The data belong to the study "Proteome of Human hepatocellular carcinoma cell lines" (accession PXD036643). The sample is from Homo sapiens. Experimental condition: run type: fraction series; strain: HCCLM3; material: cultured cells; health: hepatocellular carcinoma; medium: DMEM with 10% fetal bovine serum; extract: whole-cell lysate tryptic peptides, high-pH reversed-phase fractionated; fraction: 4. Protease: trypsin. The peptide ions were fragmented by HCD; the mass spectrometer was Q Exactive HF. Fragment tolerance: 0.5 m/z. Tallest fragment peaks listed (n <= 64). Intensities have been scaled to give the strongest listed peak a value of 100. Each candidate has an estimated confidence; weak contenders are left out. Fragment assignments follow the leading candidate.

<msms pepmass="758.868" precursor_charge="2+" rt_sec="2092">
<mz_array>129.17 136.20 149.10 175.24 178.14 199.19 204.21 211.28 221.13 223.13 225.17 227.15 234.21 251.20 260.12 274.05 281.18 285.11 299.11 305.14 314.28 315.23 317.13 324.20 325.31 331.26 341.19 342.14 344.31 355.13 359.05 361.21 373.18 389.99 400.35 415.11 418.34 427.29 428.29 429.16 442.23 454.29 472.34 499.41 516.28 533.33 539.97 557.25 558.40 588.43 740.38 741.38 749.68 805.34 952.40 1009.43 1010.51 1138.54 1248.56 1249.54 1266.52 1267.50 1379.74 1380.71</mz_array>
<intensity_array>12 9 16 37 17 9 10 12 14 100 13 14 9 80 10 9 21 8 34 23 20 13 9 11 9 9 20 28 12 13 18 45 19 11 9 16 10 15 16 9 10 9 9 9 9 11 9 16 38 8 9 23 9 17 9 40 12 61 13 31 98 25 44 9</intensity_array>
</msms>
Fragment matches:
ion	m/z
y1 +R	175.24
y3 +TN	389.99
y5 +VV	588.43
y7 +GC(+57.02)	805.34
y8 +F	952.40
y9 +G	1009.43
y10 +E	1138.54
y11 +Q	1266.52
y12 +L	1379.74
b2 +HL	251.20
y3-NH3	373.18
y4-NH3	472.34
y11-H2O	1248.56
y11-NH3	1249.54
b3-H2O	361.21
a2	223.13
p-H2O 2+	749.68
y11 iso1	1267.50
y12 iso1	1380.71
Putative peptide: HLQEGFGC(+57.02)VVTNR
Estimated probability: 99%
Not ruled out: -
Modified residues: carbamidomethylation on C8
Chemical formula: C64H101N21O20S
Calculated monoisotopic mass: 1515.7252 Da
Cleavages seen: 9 of 12
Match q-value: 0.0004
Protein match: SERPINE1 mRNA-binding protein 1 (SERBP1, Q8NC51)
Location: 4-16
Observed mass: 1515.721 Da
Order taken from the database: G7-C8, T11-N12